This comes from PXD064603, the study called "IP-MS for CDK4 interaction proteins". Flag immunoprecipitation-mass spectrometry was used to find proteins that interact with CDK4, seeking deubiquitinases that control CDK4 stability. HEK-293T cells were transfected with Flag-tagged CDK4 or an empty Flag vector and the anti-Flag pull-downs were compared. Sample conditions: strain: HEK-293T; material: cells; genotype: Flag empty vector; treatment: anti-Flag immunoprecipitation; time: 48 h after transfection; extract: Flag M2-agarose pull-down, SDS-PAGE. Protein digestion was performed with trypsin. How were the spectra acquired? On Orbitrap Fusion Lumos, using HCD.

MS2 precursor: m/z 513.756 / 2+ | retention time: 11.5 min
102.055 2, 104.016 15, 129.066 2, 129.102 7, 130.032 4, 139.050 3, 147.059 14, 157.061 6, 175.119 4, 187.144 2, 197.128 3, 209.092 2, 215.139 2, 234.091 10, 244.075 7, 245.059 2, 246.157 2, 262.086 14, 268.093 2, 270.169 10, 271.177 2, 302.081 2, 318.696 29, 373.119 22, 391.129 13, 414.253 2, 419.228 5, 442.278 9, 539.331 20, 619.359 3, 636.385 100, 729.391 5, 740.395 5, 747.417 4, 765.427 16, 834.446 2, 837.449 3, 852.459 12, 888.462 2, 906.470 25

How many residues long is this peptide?
It has 9 residues.

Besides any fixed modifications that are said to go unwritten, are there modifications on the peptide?
Yes, the peptide bears propionamide on C1.

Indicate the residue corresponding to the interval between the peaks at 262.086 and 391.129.
The spacing of 129.043 matches glutamate (E), whose residue mass is 129.043.

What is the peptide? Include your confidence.
C[Propionamide]SEPPPVAR - 90%

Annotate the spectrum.
y6 636.385; y6++ 318.696; b3-H2O 373.119; y5 539.331; y7 765.427; b2 262.086; a1 147.059; b3 391.129; y8 852.459; a2 234.091; y5++ 270.169; y4 442.278; b2-H2O 244.075; y1 175.119; y7-H2O 747.417; internal PV 197.128; y6-NH3 619.359; y2 246.157; immonium E 102.055; y8-H2O 834.446

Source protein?
Insulin receptor substrate 4 (IRS4, O14654), residues 1065 to 1073.

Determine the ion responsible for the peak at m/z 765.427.
For m/z 765.427, the assignment is y7: the last 7 residues (EPPPVAR), charge 1+.

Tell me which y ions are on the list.
y1, y2, y4, y5, y6, y7 and y8.